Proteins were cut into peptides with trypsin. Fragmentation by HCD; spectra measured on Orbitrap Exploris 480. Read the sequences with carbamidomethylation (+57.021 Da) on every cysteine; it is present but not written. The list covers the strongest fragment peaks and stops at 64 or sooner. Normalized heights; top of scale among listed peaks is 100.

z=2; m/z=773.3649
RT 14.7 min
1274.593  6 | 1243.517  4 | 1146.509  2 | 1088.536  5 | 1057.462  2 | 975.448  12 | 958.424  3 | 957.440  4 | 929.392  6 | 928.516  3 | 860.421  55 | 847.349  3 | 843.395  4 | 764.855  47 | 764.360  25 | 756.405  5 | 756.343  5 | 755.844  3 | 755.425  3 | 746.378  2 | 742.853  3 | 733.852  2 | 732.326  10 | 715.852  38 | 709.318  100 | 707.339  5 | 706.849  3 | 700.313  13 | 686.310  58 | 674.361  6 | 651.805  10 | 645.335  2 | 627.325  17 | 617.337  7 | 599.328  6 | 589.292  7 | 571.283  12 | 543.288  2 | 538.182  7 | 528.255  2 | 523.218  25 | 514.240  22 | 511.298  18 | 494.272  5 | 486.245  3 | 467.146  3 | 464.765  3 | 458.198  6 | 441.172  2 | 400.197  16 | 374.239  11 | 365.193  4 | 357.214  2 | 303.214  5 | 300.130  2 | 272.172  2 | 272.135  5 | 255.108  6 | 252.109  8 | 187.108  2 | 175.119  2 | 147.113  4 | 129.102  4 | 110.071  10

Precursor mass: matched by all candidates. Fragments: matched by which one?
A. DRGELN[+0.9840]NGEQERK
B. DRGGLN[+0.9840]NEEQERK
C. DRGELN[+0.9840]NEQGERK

The answer is C, DRGELN[+0.9840]NEQGERK. Matching b and y ions: 14 for A, 7 for B and 17 for C.

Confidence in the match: firm
Matched peaks: y1-H2O = 129.10, y1 = 147.11, b2-NH3 = 255.11, b2 = 272.14, y2 = 303.21, b4-NH3 = 441.17, b4 = 458.20, a5 = 543.29, b5 = 571.28, y5-H2O = 599.33, y5 = 617.34, b6 = 686.31, b12 2+ = 700.31, y12-H2O 2+ = 706.85, y12-NH3 2+ = 707.34, y12 2+ = 715.85, y6 = 746.38, prec-H2O 2+ = 764.36, prec-NH3 2+ = 764.86, y7-NH3 = 843.40, y7 = 860.42, b8 = 929.39, y8-H2O = 957.44, y8-NH3 = 958.42, y8 = 975.45, b9 = 1057.46, y9 = 1088.54, b11 = 1243.52, y11 = 1274.59